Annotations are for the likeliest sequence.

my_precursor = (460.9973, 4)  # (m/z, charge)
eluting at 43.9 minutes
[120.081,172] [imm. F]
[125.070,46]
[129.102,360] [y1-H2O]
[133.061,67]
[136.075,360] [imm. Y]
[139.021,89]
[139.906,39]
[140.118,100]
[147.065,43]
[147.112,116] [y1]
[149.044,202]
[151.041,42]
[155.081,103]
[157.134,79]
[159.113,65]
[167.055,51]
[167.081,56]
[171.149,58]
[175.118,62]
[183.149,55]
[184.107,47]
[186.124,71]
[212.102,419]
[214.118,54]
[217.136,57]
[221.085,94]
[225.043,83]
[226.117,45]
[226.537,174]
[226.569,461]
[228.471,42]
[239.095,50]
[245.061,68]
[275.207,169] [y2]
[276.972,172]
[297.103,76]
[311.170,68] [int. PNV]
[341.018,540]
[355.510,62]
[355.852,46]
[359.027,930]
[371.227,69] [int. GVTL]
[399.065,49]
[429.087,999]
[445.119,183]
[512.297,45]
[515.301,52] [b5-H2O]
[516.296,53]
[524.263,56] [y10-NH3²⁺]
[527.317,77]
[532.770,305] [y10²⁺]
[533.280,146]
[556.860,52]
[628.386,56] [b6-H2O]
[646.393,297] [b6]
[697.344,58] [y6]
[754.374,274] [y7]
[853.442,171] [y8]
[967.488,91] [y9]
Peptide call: FKGVTLMPNVGYGSDKK (confident)
Chemical formula: C83H133N21O24S
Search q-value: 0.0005
Measured neutral mass: 1839.960 Da

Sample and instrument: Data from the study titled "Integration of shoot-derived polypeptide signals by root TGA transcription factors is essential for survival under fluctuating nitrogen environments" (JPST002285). Species of origin: Arabidopsis thaliana. Digestion was done with trypsin. MS2 spectra: HCD, acquired on Orbitrap Exploris 480.